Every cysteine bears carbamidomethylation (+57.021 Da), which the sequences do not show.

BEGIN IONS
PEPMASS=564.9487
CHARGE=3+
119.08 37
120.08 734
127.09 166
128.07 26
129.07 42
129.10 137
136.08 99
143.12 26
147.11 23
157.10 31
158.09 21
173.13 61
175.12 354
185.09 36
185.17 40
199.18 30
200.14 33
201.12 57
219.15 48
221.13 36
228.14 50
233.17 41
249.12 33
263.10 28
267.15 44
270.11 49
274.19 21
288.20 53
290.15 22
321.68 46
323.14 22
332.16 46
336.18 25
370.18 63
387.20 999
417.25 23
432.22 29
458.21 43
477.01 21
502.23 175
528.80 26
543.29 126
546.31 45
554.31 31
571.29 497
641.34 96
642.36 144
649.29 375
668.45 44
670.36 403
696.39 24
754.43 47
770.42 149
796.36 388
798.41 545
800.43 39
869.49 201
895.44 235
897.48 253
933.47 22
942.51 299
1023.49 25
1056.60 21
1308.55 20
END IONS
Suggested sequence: DREGIVQVFFDPDR, 0.99
Modifications: none
Chemical formula: C75H113N21O24
Theoretical neutral mass: 1691.8267 Da
Error: -1.5 ppm
Explained intensity: 74%
Observed mass: 1691.824 Da
Fragment ions:
  175.12 y1
  290.15 y2
  387.20 y3
  502.23 y4
  649.29 y5
  796.36 y6
  895.44 y7
  1023.49 y8
  458.21 b4
  571.29 b5
  670.36 b6
  798.41 b7
  897.48 b8
  158.09 y1-NH3
  370.18 y3-NH3
  543.29 a5
  642.36 a6
  770.42 a7
  869.49 a8
  200.14 internal VQ-CO
  228.14 internal VQ
  263.10 internal FD
  120.08 immonium F

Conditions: This sample is of Enterobacter cloacae origin. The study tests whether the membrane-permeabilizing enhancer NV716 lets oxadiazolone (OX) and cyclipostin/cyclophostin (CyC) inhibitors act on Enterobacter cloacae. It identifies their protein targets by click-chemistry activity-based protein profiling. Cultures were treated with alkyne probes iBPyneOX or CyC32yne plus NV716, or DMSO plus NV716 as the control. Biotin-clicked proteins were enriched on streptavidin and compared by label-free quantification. Sample details: strain: ATCC 23355; material: cell lysate; extract: streptavidin enrichment of click-labelled proteins. The protein sample was treated with trypsin for digestion. Spectra were acquired on Q Exactive Plus. Fragment peaks have been charge-reduced to 1+ wherever their charge could be determined.